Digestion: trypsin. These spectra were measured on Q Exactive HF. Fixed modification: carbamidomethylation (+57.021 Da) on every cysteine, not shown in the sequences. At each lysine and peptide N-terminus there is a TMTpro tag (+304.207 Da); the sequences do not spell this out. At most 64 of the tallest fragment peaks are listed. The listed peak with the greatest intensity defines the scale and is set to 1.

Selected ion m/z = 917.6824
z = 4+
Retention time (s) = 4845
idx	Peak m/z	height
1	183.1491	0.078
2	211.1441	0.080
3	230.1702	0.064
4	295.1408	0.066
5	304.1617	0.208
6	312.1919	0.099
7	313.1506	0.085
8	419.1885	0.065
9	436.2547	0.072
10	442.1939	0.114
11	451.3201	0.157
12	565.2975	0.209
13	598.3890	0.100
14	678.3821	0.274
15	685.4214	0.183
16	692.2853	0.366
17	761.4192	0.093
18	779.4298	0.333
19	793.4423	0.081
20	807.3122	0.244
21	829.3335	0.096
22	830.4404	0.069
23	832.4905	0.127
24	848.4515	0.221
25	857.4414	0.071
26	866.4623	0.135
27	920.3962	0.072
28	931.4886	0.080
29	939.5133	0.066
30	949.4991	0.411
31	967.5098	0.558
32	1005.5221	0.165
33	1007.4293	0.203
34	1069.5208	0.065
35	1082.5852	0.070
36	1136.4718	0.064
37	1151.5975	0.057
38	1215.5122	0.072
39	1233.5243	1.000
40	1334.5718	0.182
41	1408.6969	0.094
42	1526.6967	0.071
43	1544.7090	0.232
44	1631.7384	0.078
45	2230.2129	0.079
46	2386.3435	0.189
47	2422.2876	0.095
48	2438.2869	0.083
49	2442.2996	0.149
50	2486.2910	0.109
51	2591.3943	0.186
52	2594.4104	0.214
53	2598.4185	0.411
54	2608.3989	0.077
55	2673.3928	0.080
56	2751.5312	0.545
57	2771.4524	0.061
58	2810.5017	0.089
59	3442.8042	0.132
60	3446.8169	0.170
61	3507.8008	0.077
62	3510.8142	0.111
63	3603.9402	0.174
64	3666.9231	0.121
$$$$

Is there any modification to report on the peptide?
Yes, it bears deamidation on N26.

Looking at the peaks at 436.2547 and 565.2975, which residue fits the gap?
A gap of 129.0428 fits glutamate (E), residue mass 129.0426.

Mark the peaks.
304.1617 → y2
419.1885 → y3
692.2853 → y6
807.3122 → y7
920.3962 → y8
1007.4293 → y9
1136.4718 → y10
1233.5243 → y11
1334.5718 → y12
1544.7090 → y14
1631.7384 → y15
436.2547 → b1
565.2975 → b2
678.3821 → b3
779.4298 → b4
866.4623 → b5
967.5098 → b6
1151.5975 → b8
1408.6969 → b10
1215.5122 → y11-H2O
1526.6967 → y14-H2O
761.4192 → b4-H2O
848.4515 → b5-H2O
949.4991 → b6-H2O
939.5133 → a6
183.1491 → int. PL-CO
211.1441 → int. PL
295.1408 → int. PSQ-H2O
312.1919 → int. PLT
313.1506 → int. PSQ
442.1939 → int. PSQE

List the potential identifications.
MELTSTPSQESAGGDLQSPLTPESIN[Deamidated]GTDDER, very high, 99%

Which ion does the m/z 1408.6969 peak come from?
The signal at m/z 1408.6969 corresponds to b10, namely the first 10 residues (MELTSTPSQE), charge 1+.

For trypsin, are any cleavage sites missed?
Zero.